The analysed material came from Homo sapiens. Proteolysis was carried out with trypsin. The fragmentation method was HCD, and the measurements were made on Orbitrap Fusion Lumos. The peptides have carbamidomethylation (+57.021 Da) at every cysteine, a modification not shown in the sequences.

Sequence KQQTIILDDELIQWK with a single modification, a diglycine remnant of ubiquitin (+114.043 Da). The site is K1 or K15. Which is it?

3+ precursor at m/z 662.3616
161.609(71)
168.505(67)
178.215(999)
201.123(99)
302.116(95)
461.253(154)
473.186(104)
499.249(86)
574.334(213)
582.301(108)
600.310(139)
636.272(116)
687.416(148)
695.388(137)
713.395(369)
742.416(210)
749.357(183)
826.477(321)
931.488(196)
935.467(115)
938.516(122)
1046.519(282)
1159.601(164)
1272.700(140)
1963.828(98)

Result: site K1, K[GG]QQTIILDDELIQWK. A modification at K1 accounts for b5 at 713.395, b6 at 826.477 and y8 at 1046.519, whereas one at K15 does not.

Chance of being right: 99%
Fragment annotation:
713.395 b5
826.477 b6
1046.519 y8
574.334 y4
931.488 y7
1159.601 y9
461.253 y3
687.416 y5
1272.700 y10
600.310 b4
695.388 b5-H2O
582.301 b4-H2O
473.186 LDDE internal